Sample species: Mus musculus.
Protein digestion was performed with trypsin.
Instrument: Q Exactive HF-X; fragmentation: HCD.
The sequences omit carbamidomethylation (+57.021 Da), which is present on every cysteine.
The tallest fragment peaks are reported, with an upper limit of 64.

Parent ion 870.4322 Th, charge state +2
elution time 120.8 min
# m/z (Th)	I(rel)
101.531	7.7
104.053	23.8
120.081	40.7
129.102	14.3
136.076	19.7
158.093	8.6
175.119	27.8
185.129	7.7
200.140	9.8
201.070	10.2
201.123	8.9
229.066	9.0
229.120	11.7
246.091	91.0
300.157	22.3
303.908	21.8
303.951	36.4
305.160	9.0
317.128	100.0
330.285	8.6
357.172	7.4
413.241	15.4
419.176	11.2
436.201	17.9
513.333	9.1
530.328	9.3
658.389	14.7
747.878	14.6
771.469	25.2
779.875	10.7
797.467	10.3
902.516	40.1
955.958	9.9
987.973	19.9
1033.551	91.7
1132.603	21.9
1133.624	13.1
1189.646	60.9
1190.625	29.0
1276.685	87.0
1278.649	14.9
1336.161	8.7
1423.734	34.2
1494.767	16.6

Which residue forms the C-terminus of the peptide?
Arginine [R].

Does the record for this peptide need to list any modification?
No modification to report.

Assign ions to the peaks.
y1 = 175.119, y4 = 530.328, y5 = 658.389, y6 = 771.469, y7 = 902.516, y8 = 1033.551, y9 = 1132.603, y10 = 1189.646, y11 = 1276.685, y12 = 1423.734, y13 = 1494.767, b2 = 246.091, b3 = 317.128, y1-NH3 = 158.093, b2-NH3 = 229.066, GVMM internal = 419.176, imm. M = 104.053, imm. F = 120.081

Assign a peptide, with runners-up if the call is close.
- MNAFSGVMMLQLLER (90%)

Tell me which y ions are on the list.
y1, y4, y5, y6, y7, y8, y9, y10, y11, y12 and y13.

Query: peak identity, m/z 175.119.
The peak at m/z 175.119 is assigned to y1, which represents the last residue (R), charge 1+.